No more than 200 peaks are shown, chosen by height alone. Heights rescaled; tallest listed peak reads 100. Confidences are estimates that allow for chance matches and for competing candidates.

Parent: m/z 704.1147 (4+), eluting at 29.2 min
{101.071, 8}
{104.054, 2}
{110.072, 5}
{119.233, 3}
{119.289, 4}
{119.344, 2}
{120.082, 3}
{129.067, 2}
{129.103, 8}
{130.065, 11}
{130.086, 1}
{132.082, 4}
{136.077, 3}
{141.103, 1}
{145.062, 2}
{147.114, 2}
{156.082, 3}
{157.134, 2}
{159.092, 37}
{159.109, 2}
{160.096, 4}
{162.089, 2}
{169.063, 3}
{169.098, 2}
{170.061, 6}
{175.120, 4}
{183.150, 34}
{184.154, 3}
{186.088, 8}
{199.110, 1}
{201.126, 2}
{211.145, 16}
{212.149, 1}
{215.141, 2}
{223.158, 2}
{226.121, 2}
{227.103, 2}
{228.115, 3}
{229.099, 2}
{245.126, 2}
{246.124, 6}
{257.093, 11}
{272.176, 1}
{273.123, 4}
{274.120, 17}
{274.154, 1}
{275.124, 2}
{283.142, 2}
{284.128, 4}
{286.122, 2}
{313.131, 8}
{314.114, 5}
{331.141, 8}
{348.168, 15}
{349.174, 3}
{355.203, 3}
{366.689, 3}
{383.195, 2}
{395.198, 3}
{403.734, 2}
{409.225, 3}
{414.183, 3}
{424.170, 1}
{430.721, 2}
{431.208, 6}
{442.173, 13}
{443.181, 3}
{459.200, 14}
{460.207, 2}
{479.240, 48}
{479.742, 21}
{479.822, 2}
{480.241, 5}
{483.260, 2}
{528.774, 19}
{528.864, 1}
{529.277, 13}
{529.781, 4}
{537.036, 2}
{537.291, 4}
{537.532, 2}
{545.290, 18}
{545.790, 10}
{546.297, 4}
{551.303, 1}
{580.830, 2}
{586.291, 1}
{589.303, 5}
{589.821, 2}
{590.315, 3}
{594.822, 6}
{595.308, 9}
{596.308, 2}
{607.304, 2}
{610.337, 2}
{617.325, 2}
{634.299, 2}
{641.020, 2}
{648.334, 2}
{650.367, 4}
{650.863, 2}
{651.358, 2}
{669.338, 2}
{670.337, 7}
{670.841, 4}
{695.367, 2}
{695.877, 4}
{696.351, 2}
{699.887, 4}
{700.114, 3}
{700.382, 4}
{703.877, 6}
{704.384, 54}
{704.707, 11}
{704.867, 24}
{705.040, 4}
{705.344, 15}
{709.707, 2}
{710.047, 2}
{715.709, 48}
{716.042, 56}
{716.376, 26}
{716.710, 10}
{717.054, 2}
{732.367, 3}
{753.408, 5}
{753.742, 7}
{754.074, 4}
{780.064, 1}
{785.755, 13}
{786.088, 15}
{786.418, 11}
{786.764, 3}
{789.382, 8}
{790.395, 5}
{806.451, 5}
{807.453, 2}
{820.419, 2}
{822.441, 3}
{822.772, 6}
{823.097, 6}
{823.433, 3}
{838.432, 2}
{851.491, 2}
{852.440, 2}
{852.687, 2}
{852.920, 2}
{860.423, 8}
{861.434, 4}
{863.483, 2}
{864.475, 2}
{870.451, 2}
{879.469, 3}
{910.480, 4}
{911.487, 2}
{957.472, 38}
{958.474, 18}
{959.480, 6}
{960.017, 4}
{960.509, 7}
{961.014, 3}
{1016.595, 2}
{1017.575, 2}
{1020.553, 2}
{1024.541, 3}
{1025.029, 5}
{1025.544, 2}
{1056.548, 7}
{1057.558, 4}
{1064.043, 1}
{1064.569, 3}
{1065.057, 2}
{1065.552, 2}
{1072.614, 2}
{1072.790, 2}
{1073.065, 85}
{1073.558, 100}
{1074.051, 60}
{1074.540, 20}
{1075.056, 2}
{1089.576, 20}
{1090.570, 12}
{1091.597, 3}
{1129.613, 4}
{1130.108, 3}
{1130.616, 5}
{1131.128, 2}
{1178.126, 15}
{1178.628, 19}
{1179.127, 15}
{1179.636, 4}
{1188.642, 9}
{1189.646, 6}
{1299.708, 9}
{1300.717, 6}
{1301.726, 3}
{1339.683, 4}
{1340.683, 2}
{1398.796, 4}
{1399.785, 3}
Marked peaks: immonium Q 101.071, immonium H 110.072, internal AG 129.067, immonium Y 136.077, internal PA-CO 141.103, internal SG 145.062, immonium W 159.092, immonium W isotope 160.096, internal PA 169.098, y1 175.120, internal PL-CO 183.150, internal PL-CO isotope 184.154, internal GQ 186.088, internal PE-CO 199.110, internal PL 211.145, internal PL isotope 212.149, internal QP 226.121, internal PE 227.103, a2 246.124, internal SGQ 273.123, b2 274.120, b2 isotope 275.124, internal GQP 283.142, internal PAD 284.128, b3-H2O 313.131, b3 331.141, y5^2 366.689, internal VPAD 383.195, y6^2 395.198, y3 409.225, y7^2 430.721, a4 431.208, b4-NH3 442.173, b4 459.200, b4 isotope 460.207, y8^2 479.240, y8^2 isotope 479.742, y8^2 2nd isotope 480.241, y9^2 528.774, y9^2 isotope 529.277, y9^2 2nd isotope 529.781, y10^2 586.291, y4 595.308, y4 isotope 596.308, internal PEVQR 610.337, b6 669.338, y12^2 670.337, y12^2 isotope 670.841, y19^3 715.709, y19^3 isotope 716.042, y19^3 2nd isotope 716.376, y19^3 3rd isotope 716.710, y5 732.367, y20^3 753.408, y20^3 isotope 753.742, y20^3 2nd isotope 754.074, y21^3 785.755, y21^3 isotope 786.088, y21^3 2nd isotope 786.418, y6 789.382, y7 860.423, y7 isotope 861.434, b16-H2O^2 870.451, b16^2 879.469, y16^2 910.480, y8 957.472, y8 isotope 958.474, y8 2nd isotope 959.480, y17^2 960.017, y18^2 1024.541, y9 1056.548, y9 isotope 1057.558, y19-H2O^2 1064.043, y19-NH3^2 1064.569, y19^2 1073.065, y19^2 isotope 1073.558, y19^2 2nd isotope 1074.051, y20^2 1129.613, y20^2 isotope 1130.108, y20^2 2nd isotope 1130.616, y21^2 1178.126, y21^2 isotope 1178.628, y21^2 2nd isotope 1179.127, y21^2 3rd isotope 1179.636, y12 1339.683, y12 isotope 1340.683
Best candidate: WSGQPLPEVQRPVPADVPAGHWAYR
Assignment confidence: 99%
Alternatives: none
Modified residues: none
Elemental formula: C130H189N37O34
Theoretical neutral mass: 2812.4198 Da
From protein: FecR family protein (SAMN02745219_00178, A0A1M6AKB5)

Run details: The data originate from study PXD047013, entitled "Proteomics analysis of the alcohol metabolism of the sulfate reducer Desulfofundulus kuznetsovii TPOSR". Derived from Desulfofundulus sp. TPOSR. Sample details: strain: TPOSR (DSM 110707); genome: GCF_011393055.1; material: cells; treatment: lactate (20 mM) as electron donor; time: mid-exponential phase. Proteins were cut into peptides with trypsin. Tandem mass spectra were obtained on Orbitrap Exploris 480 by means of HCD fragmentation.